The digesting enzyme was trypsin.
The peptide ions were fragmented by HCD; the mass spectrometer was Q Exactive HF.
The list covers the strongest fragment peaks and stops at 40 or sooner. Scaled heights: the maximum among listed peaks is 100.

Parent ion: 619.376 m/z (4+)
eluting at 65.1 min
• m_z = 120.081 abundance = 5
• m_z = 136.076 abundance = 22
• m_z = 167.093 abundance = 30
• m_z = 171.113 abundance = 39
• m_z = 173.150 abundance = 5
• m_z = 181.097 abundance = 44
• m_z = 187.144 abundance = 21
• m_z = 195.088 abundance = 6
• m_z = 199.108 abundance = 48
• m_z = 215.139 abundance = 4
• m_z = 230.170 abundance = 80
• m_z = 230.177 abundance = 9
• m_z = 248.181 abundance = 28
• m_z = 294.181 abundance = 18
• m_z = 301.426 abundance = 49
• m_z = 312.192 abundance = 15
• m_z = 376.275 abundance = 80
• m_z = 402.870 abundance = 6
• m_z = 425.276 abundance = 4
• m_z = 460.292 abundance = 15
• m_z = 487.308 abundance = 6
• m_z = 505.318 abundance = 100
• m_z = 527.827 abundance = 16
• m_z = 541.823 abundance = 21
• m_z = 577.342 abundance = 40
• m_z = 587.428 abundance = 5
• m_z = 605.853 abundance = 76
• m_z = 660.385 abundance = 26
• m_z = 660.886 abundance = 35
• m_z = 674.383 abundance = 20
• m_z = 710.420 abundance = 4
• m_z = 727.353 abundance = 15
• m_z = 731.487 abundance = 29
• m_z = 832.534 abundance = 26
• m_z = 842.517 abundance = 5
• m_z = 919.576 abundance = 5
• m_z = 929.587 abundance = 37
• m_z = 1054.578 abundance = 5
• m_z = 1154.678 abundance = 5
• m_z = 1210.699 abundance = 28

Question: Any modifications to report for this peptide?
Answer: Yes, modified as follows: a TMT 6/10/11-plex tag on the N-terminus, a TMT 6/10/11-plex tag on K1 and a TMT 6/10/11-plex tag on K16.

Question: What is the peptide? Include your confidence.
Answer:
#1 [TMT6plex]-K[TMT6plex]FGQYAGHVVPTILEK[TMT6plex] [0.99]

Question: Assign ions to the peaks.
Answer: y1 376.28; y2 505.32; y4 731.49; y5 832.53; y6 929.59; b1 587.43; b4 919.58; b4++ 460.29; b5++ 541.82; b6++ 577.34; b7 1210.70; b7++ 605.85; b8++ 674.38; y2-H2O 487.31; GH-CO internal 167.09; PT-CO internal 171.11; PT-H2O internal 181.10; TI-CO internal 187.14; GH internal 195.09; PT internal 199.11; TI internal 215.14; PTI-H2O internal 294.18; PTI internal 312.19; PTIL internal 425.28; F immonium 120.08; Y immonium 136.08; tag ion 230.17

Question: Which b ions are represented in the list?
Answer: b1, b4, b5, b6, b7 and b8.

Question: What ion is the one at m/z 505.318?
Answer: m/z 505.318 represents y2, namely the last 2 residues (EK), charge 1+.